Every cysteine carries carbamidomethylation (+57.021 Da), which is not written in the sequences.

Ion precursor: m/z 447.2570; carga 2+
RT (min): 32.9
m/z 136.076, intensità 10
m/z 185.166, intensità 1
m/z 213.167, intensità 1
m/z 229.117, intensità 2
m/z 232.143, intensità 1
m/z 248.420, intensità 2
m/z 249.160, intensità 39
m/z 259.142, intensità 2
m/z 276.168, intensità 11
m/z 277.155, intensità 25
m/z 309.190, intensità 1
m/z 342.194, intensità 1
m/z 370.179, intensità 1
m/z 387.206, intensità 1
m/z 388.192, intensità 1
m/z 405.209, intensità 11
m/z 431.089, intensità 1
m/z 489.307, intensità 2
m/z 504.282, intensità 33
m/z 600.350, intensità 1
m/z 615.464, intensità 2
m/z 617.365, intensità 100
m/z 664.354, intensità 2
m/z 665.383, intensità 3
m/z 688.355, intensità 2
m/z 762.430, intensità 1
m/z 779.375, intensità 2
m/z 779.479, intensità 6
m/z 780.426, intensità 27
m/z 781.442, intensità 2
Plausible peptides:
- LYLVETR [very high, 99%]
PTMs: none
Calculated monoisotopic mass: 892.5018 Da
Share of listed intensity explained: 90%
Protein: Low-density lipoprotein receptor-related protein 2 (Lrp2, A2ARV4)
Species: Mus musculus
Measured neutral mass: 892.499 Da
Marked peaks:
136.08  immonium Y
229.12  int VE
249.16  a2
259.14  b2-H2O
276.17  y2
277.16  b2
309.19  y5²⁺
387.21  y3-H2O
405.21  y3
489.31  b4
504.28  y4
600.35  b5-H2O
617.37  y5
780.43  y6

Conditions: The sample originates from Mus musculus. Liver and kidney membrane fractions (crude and plasma membrane), digested and analysed on a TripleTOF 5600 in information-dependent acquisition mode. The proteins were cleaved with trypsin. The instrument was TripleTOF 5600.